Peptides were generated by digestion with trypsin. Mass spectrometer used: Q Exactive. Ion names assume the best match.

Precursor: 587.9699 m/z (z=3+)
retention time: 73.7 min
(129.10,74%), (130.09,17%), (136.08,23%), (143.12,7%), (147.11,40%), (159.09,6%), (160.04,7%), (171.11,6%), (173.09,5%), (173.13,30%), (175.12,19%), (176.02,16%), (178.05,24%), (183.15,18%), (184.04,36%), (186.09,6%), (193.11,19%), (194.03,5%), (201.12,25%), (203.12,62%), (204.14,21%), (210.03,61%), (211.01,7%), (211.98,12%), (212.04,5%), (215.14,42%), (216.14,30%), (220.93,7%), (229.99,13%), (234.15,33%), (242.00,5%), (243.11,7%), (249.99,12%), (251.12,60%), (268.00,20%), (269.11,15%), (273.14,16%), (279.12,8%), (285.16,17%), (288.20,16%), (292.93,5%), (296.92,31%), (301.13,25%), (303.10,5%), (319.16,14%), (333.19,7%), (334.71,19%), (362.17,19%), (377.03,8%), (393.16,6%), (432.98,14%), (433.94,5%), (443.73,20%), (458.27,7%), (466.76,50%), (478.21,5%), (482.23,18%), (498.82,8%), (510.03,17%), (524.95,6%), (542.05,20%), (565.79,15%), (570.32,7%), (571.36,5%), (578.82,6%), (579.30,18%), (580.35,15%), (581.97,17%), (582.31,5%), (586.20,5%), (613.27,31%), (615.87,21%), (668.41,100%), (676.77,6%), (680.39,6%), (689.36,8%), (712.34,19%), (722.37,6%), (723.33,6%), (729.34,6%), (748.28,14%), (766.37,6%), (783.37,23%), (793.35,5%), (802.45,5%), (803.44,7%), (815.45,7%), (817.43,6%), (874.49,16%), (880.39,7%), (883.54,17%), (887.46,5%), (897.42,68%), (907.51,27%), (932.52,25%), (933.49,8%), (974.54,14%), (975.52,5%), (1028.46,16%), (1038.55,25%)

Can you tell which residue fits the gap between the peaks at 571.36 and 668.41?
The gap amounts to 97.05; the matching residue is proline (P) at residue mass 97.05.

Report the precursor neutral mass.
1760.888 Da, obtained as 3 × (m/z − 1.00728).

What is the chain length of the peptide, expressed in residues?
It has 16 residues.

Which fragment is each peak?
imm. Y (136.08); y_1 (175.12); b_2 (186.09); b_3 (243.11); y_6++ (334.71); y_4 (458.27); y_9++ (498.82); y_5 (571.36); y_10++ (580.35); parent-H2O+++ (581.97); y_11++ (615.87); y_6 (668.41); y_12++ (680.39); b_7-H2O (748.28); y_15++ (817.43); y_8 (883.54)

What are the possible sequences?
QGGC[Carbamidomethyl]EAYISKPISVPR
Confidence in the match: 99%
Likely also present: FMNAVMYDGK (2+), giving y_1 (147.11); y_2 (204.14); b_2 (279.12); y_3 (319.16); b_3 (393.16); y_4 (482.23); y_5 (613.27); y_6 (712.34); y_7 (783.37); y_8 (897.42); y_9 (1028.46)